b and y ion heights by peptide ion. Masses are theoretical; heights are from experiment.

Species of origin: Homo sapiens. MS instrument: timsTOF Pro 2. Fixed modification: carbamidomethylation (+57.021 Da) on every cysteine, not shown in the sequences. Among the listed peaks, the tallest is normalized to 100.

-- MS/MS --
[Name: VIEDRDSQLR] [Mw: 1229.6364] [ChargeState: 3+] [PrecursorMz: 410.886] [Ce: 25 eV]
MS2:
288.203 <14%> "y2",
387.714 <38%> "y6++",
416.262 <12%> "y3",
445.228 <86%> "y7++",
503.294 <45%> "y4",
509.749 <55%> "y8++",
566.291 <100%> "y9++",
618.321 <42%> "y5"

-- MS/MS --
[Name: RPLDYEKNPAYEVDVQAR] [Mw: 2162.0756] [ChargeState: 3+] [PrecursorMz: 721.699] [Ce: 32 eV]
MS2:
473.283 <37%> "y4",
482.272 <9%> "b4",
490.246 <65%> "y8++",
508.762 <36%> "b8++",
557.288 <44%> "b9++",
574.291 <69%> "y10++",
588.310 <48%> "y5",
592.807 <87%> "b10++",
631.312 <100%> "y11++",
645.336 <36%> "b5",
674.338 <36%> "b11++",
687.378 <32%> "y6",
695.360 <46%> "y12++",
738.859 <36%> "b12++",
774.378 <54%> "b6",
788.394 <30%> "b13++",
816.421 <43%> "y7",
845.907 <8%> "b14++",
895.441 <24%> "b15++",
902.473 <17%> "b7",
979.484 <46%> "y8",
1003.995 <31%> "y17++",
1016.516 <43%> "b8",
1050.521 <17%> "y9",
1147.574 <49%> "y10",
1261.617 <22%> "y11"

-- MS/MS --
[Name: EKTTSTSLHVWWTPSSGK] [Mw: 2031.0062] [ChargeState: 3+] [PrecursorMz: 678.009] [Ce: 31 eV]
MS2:
460.240 <30%> "b4",
475.251 <72%> "y5",
493.251 <41%> "b9++",
542.785 <13%> "b10++",
576.299 <67%> "y6",
592.796 <54%> "y10++",
648.320 <13%> "b6",
762.378 <16%> "y7",
786.894 <35%> "y14++",
837.418 <100%> "y15++",
887.942 <63%> "y16++",
948.457 <77%> "y8",
1047.526 <12%> "y9",
1084.563 <13%> "b10",
1184.585 <13%> "y10",
1297.669 <58%> "y11"

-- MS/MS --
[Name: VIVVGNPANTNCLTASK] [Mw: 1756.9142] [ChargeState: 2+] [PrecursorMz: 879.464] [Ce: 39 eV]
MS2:
305.182 <4%> "y3",
312.228 <100%> "b3",
406.230 <22%> "y4",
411.297 <17%> "b4",
468.318 <28%> "b5",
582.361 <33%> "b6",
679.344 <15%> "y6",
750.451 <4%> "b8",
793.387 <17%> "y7",
864.494 <4%> "b9",
894.435 <26%> "y8",
965.541 <29%> "b10",
1008.478 <28%> "y9",
1079.515 <15%> "y10",
1176.568 <37%> "y11",
1290.611 <10%> "y12",
1347.632 <19%> "y13",
1446.701 <14%> "y14",
1453.747 <16%> "b14",
1545.769 <14%> "y15"

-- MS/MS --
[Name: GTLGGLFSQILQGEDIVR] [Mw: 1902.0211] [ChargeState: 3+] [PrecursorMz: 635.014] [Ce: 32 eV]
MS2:
502.298 <55%> "y4",
631.341 <53%> "y5",
688.362 <100%> "y6",
816.421 <94%> "y7",
929.505 <21%> "y8",
1042.589 <77%> "y9"

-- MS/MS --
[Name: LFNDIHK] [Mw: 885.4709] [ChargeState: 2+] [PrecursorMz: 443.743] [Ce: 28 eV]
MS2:
261.160 <9%> "b2",
284.172 <70%> "y2",
375.203 <13%> "b3",
397.256 <67%> "y3",
490.230 <14%> "b4",
512.283 <33%> "y4",
603.314 <7%> "b5",
626.326 <100%> "y5",
740.373 <8%> "b6",
773.394 <65%> "y6"